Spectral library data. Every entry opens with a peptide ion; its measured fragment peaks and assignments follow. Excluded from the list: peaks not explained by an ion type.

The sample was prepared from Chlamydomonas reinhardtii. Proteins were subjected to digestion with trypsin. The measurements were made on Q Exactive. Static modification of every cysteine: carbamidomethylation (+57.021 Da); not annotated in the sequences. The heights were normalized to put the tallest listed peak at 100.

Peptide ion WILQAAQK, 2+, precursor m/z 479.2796
84.081   9 <imm. K-NH3>
86.097   31 <imm. L/I>
101.071   11 <imm. Q>
129.102   14 <y1-H2O>
147.113   14 <y1>
159.092   64 <imm. W>
257.161   7 <y2-H2O>
258.144   10 <y2-NH3>
271.140   10 <internal QAA>
272.175   100 <a2>
275.171   10 <y2>
300.170   15 <b2>
313.187   8 <internal LQA>
346.208   13 <y3>
384.224   10 <internal LQAA>
417.245   19 <y4>
528.276   9 <y5-NH3>
545.304   6 <y5>
658.391   39 <y6>
771.471   10 <y7>
Estimated confidence: 0.99

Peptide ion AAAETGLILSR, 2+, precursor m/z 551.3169
86.097   14 <imm. L/I>
102.055   6 <imm. E>
115.087   63 <a2>
143.082   100 <b2>
173.092   19 <internal AE-CO>
175.119   11 <y1>
201.087   33 <internal AE>
214.119   36 <b3>
231.097   3 <internal ET>
262.152   12 <y2>
272.124   10 <internal AAE>
272.159   4 <internal TGL>
284.124   3 <internal AET-H2O>
284.197   3 <internal GLI>
302.135   6 <internal AET>
315.166   5 <a4>
343.162   4 <b4>
358.210   2 <y3-NH3>
375.235   29 <y3>
385.247   2 <internal TGLI>
488.319   23 <y4>
601.400   9 <y5>
658.425   37 <y6>
759.473   53 <y7>
870.506   6 <y8-H2O>
888.518   16 <y8>
959.551   14 <y9>
Estimated confidence: 0.99